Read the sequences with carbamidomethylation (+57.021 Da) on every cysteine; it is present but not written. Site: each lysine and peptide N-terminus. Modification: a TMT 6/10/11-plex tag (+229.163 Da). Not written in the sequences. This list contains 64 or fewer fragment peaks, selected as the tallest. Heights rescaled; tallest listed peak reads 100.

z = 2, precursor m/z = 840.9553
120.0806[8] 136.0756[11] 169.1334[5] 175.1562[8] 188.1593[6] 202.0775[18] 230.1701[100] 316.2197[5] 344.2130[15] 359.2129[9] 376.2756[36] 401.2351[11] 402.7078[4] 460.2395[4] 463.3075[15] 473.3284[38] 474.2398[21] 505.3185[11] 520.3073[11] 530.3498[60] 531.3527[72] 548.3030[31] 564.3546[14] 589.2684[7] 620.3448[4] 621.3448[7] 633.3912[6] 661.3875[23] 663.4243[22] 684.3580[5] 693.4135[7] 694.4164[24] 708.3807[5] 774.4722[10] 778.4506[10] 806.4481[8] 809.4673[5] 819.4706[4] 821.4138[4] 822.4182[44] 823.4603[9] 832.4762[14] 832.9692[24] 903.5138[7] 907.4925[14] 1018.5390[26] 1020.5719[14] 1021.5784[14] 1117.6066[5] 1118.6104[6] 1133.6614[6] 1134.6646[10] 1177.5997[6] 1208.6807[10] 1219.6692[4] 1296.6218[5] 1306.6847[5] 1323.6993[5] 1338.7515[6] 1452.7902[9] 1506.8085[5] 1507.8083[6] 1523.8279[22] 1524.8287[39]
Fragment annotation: 230.1701 -> cleaved tag, 376.2756 -> y1, 474.2398 -> b2, 505.3185 -> y2, 359.2129 -> b1, 120.0806 -> imm(F), 589.2684 -> b3, 620.3448 -> y3
Candidates, best first:
1. EN(+0.98)DVIFLDEK | 40%
Precursor neutral mass: 1679.896 Da

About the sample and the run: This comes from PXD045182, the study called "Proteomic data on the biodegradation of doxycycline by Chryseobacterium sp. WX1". The sample analysed here came from Chryseobacterium sp. P567. Experimental condition: strain: WX1; material: cells; time: 24 h; medium: doxycycline degradation medium. The proteins were cleaved with trypsin. Note that the data were acquired on Orbitrap Exploris 480 with HCD fragmentation.